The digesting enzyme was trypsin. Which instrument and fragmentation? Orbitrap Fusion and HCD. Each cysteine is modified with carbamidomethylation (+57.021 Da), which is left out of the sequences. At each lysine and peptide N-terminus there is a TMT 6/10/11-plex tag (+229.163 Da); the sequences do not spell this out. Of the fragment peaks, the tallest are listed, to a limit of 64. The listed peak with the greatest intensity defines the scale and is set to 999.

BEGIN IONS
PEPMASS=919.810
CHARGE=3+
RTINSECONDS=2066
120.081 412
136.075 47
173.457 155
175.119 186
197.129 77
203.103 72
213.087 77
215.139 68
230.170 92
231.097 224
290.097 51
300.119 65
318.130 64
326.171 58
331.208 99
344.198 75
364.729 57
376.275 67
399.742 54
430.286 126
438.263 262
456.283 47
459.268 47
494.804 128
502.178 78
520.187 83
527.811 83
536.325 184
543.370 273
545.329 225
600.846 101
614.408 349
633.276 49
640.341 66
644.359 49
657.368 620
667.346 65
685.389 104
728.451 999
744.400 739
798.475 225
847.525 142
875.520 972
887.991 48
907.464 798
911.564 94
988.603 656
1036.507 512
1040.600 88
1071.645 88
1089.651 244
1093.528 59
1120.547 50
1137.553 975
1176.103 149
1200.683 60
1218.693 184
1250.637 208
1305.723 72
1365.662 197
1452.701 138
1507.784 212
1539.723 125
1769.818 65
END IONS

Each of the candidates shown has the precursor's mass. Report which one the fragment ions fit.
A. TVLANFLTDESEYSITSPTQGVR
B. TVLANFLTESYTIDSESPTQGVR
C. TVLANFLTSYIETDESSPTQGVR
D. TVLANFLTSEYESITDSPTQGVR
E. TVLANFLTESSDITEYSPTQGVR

The answer is E. In terms of matched b and y ions, the counts are 13 for A, 17 for B, 13 for C, 15 for D and 23 for E.

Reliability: 0.99
Fragment annotation:
imm(F): 120.081
imm(Y): 136.075
y1: 175.119
internal-LT-H2O: 197.129
internal-TE-CO: 203.103
internal-TE-H2O: 213.087
internal-LT: 215.139
tag ion: 230.170
internal-TE: 231.097
internal-SSD: 290.097
internal-TES-H2O: 300.119
internal-TES: 318.130
y3: 331.208
b2: 430.286
y4: 459.268
b3: 543.370
b4: 614.408
y6-NH3: 640.341
y6: 657.368
b5: 728.451
y7: 744.400
a6: 847.525
b6: 875.520
y8: 907.464
b7: 988.603
y9: 1036.507
b8-H2O: 1071.645
b8: 1089.651
y10: 1137.553
b9-H2O: 1200.683
b9: 1218.693
y11: 1250.637
b10: 1305.723
y12: 1365.662
y13: 1452.701
b12: 1507.784
y14: 1539.723
y16: 1769.818
Another precursor seems to contribute: VCPVLIELTAPDSNDDVKTEAVAIMCK (4+, m/z 919.75): y1 376.275, y3 667.346, b4 685.389, b5 798.475, b6 911.564, b7 1040.600